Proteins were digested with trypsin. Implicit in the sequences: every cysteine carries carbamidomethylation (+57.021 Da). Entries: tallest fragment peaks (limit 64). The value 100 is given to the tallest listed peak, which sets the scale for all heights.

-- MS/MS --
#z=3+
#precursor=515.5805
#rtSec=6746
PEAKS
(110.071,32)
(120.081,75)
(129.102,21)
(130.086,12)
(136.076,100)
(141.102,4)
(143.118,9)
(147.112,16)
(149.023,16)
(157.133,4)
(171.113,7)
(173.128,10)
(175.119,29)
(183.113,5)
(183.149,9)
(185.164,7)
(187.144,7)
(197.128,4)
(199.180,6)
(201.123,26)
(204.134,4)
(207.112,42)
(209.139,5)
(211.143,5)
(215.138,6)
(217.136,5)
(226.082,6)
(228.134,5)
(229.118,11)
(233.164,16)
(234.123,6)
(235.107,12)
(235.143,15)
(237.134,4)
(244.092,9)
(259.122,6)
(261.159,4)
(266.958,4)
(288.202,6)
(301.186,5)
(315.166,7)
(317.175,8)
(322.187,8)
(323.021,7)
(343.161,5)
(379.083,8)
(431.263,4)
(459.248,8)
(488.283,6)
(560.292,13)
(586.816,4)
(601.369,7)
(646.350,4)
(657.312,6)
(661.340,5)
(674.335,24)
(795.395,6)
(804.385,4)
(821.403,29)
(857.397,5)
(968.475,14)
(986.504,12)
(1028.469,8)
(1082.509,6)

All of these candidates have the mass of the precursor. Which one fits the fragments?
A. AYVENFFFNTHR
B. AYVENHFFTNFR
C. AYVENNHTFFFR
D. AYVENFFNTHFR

Best fit: D

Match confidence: 0.99
Peak identities: 175.12 = y1 | 322.19 = y2 | 459.25 = y3 | 560.29 = y4 | 674.34 = y5 | 821.40 = y6 | 968.48 = y7 | 1082.51 = y8 | 235.11 = b2 | 657.31 = y5-NH3 | 207.11 = a2 | 201.12 = VE-CO internal | 226.08 = EN-H2O internal | 229.12 = VE internal | 244.09 = EN internal | 343.16 = VEN internal | 110.07 = Imm-H | 120.08 = Imm-F | 136.08 = Imm-Y